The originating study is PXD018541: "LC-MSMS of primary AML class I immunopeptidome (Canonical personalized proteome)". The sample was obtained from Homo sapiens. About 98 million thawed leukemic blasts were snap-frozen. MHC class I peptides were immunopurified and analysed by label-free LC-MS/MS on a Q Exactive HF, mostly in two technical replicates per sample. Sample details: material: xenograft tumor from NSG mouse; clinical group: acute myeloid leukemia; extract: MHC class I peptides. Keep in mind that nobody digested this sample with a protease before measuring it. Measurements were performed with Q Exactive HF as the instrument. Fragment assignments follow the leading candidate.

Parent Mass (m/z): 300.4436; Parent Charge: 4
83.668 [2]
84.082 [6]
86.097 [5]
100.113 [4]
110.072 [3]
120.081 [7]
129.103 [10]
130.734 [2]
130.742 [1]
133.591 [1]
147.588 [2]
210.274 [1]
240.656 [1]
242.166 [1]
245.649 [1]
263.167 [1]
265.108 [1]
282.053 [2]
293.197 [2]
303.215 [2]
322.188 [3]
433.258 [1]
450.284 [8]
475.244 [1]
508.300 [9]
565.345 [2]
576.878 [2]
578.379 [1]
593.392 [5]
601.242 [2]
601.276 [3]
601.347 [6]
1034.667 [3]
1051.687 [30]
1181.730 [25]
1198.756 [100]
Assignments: 322.188 [y2 +RF], 450.284 [y3 +K], 578.379 [y4 +K], 147.588 [b2²⁺ +HR], 508.300 [b4 +IT], 293.197 [b7³⁺ +IKK], 433.258 [y3-NH3], 245.649 [b4-H2O²⁺], 1198.756 [precursor], 84.082 [K-NH3 immonium], 86.097 [L/I immonium], 110.072 [H immonium], 120.081 [F immonium]
Top candidate: HRITIKKRF, 99%
Modifications: none
Precursor mass error: -0.5 ppm
Explained intensity: 58%
Bond coverage: 5 of 8
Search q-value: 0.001
Precursor neutral mass: 1197.745 Da
Order not fixed by the main ion series: H1-R2, I3-T4, R8-F9